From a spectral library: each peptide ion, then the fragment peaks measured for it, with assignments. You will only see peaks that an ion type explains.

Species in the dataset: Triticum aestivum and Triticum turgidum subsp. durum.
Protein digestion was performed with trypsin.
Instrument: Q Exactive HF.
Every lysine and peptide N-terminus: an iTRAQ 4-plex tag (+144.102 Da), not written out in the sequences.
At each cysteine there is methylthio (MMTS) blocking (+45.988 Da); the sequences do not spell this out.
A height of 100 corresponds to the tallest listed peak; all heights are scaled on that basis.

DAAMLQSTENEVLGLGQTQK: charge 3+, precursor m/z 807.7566
145.1089 7 cleaved tag
226.0813 5 EN-H2O internal
244.0923 8 EN internal
291.2148 37 y1
402.2038 23 b3
419.2716 6 y2
505.2512 7 a4
520.3196 20 y3
533.2496 45 b4
646.3314 35 b5
705.4003 56 y5
774.3917 41 b6
818.4883 14 y6
843.4119 8 b7-H2O
861.4178 11 b7
875.5032 71 y7
944.4609 10 b8-H2O
962.4744 7 b8
988.5882 42 y8
1073.4985 6 b9-H2O
1087.6492 7 y9
1091.5093 13 b9
1205.5474 10 b10
1334.6068 100 b11
1433.6587 6 b12
Est. probability: 0.99

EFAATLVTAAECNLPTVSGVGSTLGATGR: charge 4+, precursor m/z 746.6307
145.1080 8 cleaved tag
173.0918 8 AT internal
175.1185 9 y1
181.0966 13 PT-H2O internal
199.1070 10 PT internal
201.0864 7 AE internal
264.0455 7 CN internal
404.2225 8 y4
461.2441 60 y5
492.2530 23 b3
563.2930 38 b4
574.3264 31 y6
646.3301 78 b5-H2O
664.3395 54 b5
675.3734 13 y7
759.4142 74 b6-H2O
762.4088 23 y8
777.4236 60 b6
819.4294 100 y9
876.4935 52 b7
918.5018 12 y10
959.5261 95 b8-H2O
975.5125 25 y11
977.5328 30 b8
1030.5656 61 b9-H2O
1048.5674 8 b9
1062.5503 66 y12
1119.6112 15 b10
1262.6736 10 y14
1341.7002 14 y15-H2O
1359.7172 68 y15
1624.7732 18 b14
Est. probability: 0.99

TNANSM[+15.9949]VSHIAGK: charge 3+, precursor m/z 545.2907
110.0711 62 immonium H
145.1094 22 cleaved tag
291.2133 16 y1
335.2109 12 y5^2
348.2359 20 y2
419.2718 100 y3
523.9554 23 precursor-CH4SO^3
532.3579 48 y4
632.3136 22 b5
Est. probability: 0.99

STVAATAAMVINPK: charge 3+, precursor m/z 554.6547
104.0528 23 immonium M
145.1091 16 cleaved tag
291.2143 46 y1
388.2675 92 y2
432.2569 14 b3
485.2873 9 b4-H2O
502.3057 15 y3
503.2959 26 b4
574.3319 18 b5
615.3931 24 y4
657.3663 68 b6-H2O
675.3774 16 b6
714.4661 17 y5
728.4033 100 b7-H2O
746.4092 18 b7
817.4509 90 b8
Est. probability: 0.99

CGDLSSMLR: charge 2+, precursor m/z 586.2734
104.0523 6 immonium M
145.1093 13 cleaved tag
175.1184 20 y1
271.1757 5 y2-NH3
402.2123 8 y3-NH3
466.1543 23 b3
579.2305 5 b4
593.3093 4 y5
706.3936 27 y6
735.2857 7 b6-H2O
753.3020 7 b6
878.4305 19 y8
1171.5422 100 precursor
Est. probability: 0.99

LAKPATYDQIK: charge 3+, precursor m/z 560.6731
136.0752 100 immonium Y
145.1089 97 cleaved tag
291.2141 67 y1
301.2149 15 b3^2
385.2627 21 b5^2
404.2990 37 y2
426.7822 14 b6-H2O^2
515.3336 23 y3-NH3
574.8276 28 b8^2
601.4244 16 b3
647.3784 23 y4
Est. probability: 0.99